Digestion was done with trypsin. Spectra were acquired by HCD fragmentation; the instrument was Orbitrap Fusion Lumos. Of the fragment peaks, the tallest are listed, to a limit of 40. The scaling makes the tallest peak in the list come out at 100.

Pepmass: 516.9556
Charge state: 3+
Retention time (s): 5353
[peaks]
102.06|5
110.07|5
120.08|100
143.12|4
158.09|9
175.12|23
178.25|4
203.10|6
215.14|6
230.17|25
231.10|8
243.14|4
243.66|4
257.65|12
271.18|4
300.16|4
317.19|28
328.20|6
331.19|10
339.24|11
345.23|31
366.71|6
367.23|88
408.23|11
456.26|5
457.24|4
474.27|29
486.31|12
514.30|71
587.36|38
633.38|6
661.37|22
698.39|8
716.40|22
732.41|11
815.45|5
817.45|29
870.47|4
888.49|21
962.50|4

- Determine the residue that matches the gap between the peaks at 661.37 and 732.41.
  Spacing 71.04 -> alanine (A), residue mass 71.04.

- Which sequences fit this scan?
  (tmt)-HFFATELEGLR (99%)

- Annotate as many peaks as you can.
    120.08 Imm-F
  367.23 b1
  514.30 b2
  587.36 y5
  345.23 y3
  817.45 y7
  474.27 y4
  230.17 tag ion
  175.12 y1
  716.40 y6
  661.37 b3
  888.49 y8
  486.31 a2
  257.65 b2^2+
  339.24 a1
  408.23 b5-H2O^2+
  732.41 b4
  331.19 b3^2+
  158.09 y1-NH3
  698.39 y6-H2O
  231.10 TE internal
  203.10 TE-CO internal
  633.38 a3
  328.20 y3-NH3
  366.71 b4^2+
  215.14 EL-CO internal
  456.26 y4-H2O
  110.07 Imm-H
  815.45 b5-H2O
  102.06 Imm-E
  243.14 EL internal
  271.18 y2-NH3
  300.16 LEG internal
  870.47 y8-H2O
  962.50 b6
  457.24 y4-NH3

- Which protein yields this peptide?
  Putative transcriptional regulator, PucR family (Dhaf_0789, B8FWW7), residues 250 to 260.

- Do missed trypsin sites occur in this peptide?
  No, none.

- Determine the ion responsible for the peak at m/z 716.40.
  The ion y6 accounts for m/z 716.40: the last 6 residues (ELEGLR), charge 1+.